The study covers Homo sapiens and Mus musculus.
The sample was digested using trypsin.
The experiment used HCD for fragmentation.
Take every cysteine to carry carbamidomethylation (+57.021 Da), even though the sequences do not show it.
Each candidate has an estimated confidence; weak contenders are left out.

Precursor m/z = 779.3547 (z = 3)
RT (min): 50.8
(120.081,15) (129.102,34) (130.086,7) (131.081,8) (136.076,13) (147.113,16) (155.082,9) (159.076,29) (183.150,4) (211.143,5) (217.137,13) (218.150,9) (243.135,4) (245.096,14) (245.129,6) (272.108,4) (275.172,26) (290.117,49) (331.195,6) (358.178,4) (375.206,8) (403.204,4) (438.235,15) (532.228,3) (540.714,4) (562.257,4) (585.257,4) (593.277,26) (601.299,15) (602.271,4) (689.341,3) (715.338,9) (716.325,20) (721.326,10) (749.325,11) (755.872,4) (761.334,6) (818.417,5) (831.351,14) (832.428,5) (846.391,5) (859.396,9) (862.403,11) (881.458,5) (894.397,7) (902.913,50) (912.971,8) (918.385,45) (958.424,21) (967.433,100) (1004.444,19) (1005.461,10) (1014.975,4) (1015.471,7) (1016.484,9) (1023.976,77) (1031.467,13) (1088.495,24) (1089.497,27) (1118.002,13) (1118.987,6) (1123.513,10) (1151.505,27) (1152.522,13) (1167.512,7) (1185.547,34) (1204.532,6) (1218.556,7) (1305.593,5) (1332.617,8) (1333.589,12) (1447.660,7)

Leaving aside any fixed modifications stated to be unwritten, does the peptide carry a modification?
No, none to report.

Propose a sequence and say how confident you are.
TGMIESNRDFPGLSDDYYGAK
How sure: 0.99
Alternative assignments: none

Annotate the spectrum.
y1 at 147.113 | y2 at 218.150 | y3 at 275.172 | y4 at 438.235 | y5 at 601.299 | y6 at 716.325 | y7 at 831.351 | y8 at 918.385 | y9 at 1031.467 | y10 at 1088.495 | y11 at 1185.547 | y11^2 at 593.277 | y12 at 1332.617 | y15^2 at 859.396 | y16^2 at 902.913 | y17^2 at 967.433 | y18^2 at 1023.976 | y19^2 at 1089.497 | y20^2 at 1118.002 | b2 at 159.076 | b3 at 290.117 | b4 at 403.204 | b9 at 1004.444 | b10 at 1151.505 | b12 at 1305.593 | y1-H2O at 129.102 | y1-NH3 at 130.086 | y16-NH3^2 at 894.397 | y17-H2O^2 at 958.424 | y18-H2O^2 at 1014.975 | y18-NH3^2 at 1015.471 | b3-H2O at 272.108 | a2 at 131.081 | a4 at 375.206 | PG internal at 155.082 | IE internal at 243.135 | FP internal at 245.129 | imm(F) at 120.081 | imm(Y) at 136.076

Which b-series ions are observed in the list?
b2, b3, b4, b9, b10 and b12.

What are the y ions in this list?
y1, y2, y3, y4, y5, y6, y7, y8, y9, y10, y11, y12, y15, y16, y17, y18, y19 and y20.

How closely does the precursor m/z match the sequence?
The calculated value is m/z 779.3548, and the resulting error is -0.2 ppm.

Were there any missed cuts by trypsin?
1 missed, following R8.